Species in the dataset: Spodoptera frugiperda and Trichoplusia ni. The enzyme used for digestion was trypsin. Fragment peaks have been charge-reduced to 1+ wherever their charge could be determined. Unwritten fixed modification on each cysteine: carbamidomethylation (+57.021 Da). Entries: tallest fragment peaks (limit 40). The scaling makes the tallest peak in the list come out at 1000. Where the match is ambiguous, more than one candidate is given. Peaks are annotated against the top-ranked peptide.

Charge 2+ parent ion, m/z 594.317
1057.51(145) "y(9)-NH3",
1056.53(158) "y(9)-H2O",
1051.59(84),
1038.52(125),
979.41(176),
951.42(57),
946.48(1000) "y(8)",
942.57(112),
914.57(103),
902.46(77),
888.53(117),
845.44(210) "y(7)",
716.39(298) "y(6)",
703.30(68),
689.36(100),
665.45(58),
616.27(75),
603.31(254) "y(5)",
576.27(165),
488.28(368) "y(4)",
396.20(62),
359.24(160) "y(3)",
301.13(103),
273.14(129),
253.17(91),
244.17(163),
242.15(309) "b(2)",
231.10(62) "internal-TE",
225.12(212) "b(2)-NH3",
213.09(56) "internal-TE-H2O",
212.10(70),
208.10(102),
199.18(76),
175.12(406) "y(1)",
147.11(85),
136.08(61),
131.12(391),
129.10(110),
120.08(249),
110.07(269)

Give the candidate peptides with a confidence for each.
IQTELDEALR
Certainty: 99%